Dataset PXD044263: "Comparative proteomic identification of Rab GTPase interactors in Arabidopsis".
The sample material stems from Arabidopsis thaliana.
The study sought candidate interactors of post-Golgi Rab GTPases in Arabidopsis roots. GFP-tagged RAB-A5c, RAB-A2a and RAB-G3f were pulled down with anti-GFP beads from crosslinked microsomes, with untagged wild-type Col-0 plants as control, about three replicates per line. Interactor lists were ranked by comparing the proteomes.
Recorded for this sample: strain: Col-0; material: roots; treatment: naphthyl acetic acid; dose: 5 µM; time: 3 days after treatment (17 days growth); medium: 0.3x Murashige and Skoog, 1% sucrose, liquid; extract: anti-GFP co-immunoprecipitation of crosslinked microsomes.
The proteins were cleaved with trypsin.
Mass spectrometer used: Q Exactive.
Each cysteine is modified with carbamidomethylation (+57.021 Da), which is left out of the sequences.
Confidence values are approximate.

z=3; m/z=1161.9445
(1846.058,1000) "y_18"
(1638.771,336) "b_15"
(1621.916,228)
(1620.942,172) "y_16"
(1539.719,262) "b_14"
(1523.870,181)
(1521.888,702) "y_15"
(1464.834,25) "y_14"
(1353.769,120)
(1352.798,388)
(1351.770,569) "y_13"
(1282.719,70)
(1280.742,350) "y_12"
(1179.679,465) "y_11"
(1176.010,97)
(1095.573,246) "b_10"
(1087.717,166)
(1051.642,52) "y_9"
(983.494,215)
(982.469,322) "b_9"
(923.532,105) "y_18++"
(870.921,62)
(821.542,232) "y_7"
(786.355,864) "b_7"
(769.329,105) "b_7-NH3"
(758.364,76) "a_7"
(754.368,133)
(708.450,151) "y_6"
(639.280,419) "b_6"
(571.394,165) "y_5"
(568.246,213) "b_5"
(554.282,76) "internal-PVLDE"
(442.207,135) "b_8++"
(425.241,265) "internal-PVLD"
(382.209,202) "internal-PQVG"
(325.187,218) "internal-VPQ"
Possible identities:
  NTTHNAFPVLDEAEVPQVGLATGATELHGLILR (prob. 0.99)
Formula: C154H247N43O49
Mass error: -1.2 ppm
Bond coverage: 18 of 32
Precursor neutral mass: 3482.812 Da
Order taken from the database: N1-N5, D11-E14, P16-Q17, G23-A24, T25-E26, G29-R33